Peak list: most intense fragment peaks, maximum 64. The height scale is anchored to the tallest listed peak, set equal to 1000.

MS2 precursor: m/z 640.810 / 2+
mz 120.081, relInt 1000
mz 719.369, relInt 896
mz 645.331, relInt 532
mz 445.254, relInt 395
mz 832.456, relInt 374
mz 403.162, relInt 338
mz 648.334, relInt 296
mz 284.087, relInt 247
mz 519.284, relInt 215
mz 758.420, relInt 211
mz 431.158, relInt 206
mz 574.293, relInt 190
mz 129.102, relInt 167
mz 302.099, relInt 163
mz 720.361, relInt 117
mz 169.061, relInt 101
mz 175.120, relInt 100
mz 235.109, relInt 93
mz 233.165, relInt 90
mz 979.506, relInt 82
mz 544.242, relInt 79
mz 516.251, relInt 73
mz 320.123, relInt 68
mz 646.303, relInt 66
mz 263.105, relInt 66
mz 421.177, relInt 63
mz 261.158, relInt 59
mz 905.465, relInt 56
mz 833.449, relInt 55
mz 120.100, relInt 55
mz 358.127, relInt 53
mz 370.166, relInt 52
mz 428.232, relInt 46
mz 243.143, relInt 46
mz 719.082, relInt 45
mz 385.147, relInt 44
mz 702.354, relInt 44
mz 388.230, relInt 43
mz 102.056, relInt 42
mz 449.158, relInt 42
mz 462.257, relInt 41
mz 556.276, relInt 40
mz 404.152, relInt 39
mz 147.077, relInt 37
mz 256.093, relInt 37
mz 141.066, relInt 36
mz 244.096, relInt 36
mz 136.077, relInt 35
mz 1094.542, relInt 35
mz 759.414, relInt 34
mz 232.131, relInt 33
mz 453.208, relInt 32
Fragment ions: 175.120 (y1) | 648.334 (y6) | 719.369 (y7) | 832.456 (y8) | 979.506 (y9) | 1094.542 (y10) | 302.099 (b3) | 449.158 (b4) | 702.354 (y7-NH3) | 169.061 (b2-H2O) | 284.087 (b3-H2O) | 431.158 (b4-H2O) | 544.242 (b5-H2O) | 233.165 (internal-FI-CO) | 235.109 (internal-DF-CO) | 261.158 (internal-FI) | 263.105 (internal-DF) | 102.056 (immonium E) | 120.081 (immonium F)
Interpretation: GEDFIAVASDTR
Assignment confidence: uncertain
Close rivals: GEDFAIVASDTR (outside chance)
Two adjacent residues could be the other way round.
Measured neutral mass: 1279.605 Da

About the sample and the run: In terms of species, the sample is from Homo sapiens. Experimental condition: material: blood serum; clinical group: healthy; extract: endogenous peptides (below 10 kDa ultrafiltrate, C18 desalted). Which protease was used? None; the peptides were measured undigested. MS used: Q Exactive HF.